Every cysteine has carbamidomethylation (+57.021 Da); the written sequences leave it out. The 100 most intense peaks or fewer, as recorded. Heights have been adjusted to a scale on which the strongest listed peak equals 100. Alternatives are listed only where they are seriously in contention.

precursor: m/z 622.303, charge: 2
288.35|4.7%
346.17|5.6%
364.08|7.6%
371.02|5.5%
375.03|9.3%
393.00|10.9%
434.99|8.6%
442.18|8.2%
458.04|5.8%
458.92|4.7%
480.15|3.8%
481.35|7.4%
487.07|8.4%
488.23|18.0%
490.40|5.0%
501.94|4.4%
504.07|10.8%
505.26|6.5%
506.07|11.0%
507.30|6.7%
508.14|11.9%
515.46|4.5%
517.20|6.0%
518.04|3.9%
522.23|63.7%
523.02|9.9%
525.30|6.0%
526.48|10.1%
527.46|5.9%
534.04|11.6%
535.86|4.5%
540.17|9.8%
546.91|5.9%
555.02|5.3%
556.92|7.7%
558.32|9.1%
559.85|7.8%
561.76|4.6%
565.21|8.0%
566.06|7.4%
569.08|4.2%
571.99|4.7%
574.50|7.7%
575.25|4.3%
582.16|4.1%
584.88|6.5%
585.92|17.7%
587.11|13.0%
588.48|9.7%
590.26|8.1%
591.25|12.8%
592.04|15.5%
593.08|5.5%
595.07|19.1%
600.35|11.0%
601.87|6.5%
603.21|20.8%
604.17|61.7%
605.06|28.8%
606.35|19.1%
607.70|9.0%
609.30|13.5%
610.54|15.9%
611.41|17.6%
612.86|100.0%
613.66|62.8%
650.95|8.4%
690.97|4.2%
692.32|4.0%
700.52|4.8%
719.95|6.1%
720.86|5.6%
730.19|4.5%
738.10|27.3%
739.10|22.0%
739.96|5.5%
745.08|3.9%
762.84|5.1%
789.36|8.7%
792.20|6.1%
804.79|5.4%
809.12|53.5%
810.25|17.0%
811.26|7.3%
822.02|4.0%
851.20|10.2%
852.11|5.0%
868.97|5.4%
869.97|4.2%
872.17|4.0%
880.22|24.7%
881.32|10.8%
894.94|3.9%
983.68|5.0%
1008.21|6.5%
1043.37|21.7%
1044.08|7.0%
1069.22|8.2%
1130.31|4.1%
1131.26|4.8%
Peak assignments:
ion	m/z
y3	375.03
y4	504.07
y5	650.95
y6	738.10
y7	809.12
y8	880.22
y9	1043.37
y9++	522.23
y10	1130.31
b3	364.08
b4	434.99
b5	506.07
b10	1069.22
y4-NH3	487.07
y7-NH3	792.20
b6-H2O	575.25
b8-H2O	851.20
precursor-H2O++	612.86
y7 M+1	810.25
b8-H2O M+1	852.11
y8 M+1	881.32
Best match: ISYAASM(ox)ESLR
Estimated confidence: 99%
PTMs: oxidation on M7 | Chemical formula: C52H86N14O19S | Intensity explained: 36% | Bonds covered: 9 of 10 | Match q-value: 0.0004 | Protein: Aminotransferase class I/classII large domain-containing protein (KP509_10G015900, A0A8T2TWG8) | Position in protein: 456-466 | Species: Ceratopteris richardii | Precursor neutral mass: 1242.591 Da

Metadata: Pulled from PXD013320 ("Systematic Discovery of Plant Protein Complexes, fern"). Sample: Ceratopteris richardii. Native protein complexes of fern (Ceratopteris richardii) frond extract were separated by size exclusion chromatography to profile co-fractionating proteins. Runs are consecutive fractions of a single separation, with no treatment comparison. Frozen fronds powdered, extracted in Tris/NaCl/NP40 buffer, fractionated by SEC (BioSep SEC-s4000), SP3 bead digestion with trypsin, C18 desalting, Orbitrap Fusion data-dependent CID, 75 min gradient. Recorded for this sample: run type: fraction series; material: frond extract; extract: native extract, size exclusion chromatography. The peptides result from digestion with trypsin. Instrument = Orbitrap Fusion. Fragment masses are of low resolution, good to about 0.5 m/z.